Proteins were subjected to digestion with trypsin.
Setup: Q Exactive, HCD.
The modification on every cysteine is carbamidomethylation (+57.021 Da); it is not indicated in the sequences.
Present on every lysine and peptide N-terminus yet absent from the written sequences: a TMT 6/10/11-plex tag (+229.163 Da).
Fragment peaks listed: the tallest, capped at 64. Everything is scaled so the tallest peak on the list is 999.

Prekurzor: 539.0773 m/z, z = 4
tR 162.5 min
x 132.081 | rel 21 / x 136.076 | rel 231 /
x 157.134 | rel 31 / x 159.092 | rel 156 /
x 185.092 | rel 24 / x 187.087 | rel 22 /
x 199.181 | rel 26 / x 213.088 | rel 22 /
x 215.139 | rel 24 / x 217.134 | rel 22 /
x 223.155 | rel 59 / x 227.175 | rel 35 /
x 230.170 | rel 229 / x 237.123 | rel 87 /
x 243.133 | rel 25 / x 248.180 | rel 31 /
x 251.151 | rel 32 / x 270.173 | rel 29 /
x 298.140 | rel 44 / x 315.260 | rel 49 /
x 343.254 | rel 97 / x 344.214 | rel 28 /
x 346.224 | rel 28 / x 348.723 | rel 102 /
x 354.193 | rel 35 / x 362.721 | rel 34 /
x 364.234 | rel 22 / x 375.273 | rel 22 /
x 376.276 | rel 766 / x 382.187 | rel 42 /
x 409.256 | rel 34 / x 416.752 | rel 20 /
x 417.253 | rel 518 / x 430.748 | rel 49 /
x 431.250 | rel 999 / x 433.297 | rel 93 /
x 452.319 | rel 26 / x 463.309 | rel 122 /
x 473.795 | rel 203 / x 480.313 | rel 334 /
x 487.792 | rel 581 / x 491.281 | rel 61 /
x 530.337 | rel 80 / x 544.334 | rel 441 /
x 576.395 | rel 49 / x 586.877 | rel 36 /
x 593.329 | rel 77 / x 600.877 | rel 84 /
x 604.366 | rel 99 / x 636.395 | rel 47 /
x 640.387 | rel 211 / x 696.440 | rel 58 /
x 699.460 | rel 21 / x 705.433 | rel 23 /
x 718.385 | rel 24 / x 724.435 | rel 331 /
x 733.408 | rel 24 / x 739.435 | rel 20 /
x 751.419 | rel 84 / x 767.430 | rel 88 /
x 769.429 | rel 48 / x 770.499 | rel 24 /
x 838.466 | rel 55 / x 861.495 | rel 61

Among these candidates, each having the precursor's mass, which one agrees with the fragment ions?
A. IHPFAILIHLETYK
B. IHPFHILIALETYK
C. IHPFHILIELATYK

The answer is B.

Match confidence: high, 99%
What each peak is:
136.08: Y immonium
199.18: internal IL-CO
215.14: internal LE-CO
223.16: internal HI-CO
227.18: internal IL
230.17: tag ion
243.13: internal LE
251.15: internal HI
270.17: y2++
315.26: a1
343.25: b1
362.72: b4++
364.23: internal HIL
376.28: y1
382.19: internal HPF
431.25: b5++
452.32: a2
480.31: b2
487.79: b6++
544.33: b7++
600.88: b8++
636.40: b9++
640.39: y3
696.44: a4
724.44: b4
751.42: y4-H2O
769.43: y4
861.50: b5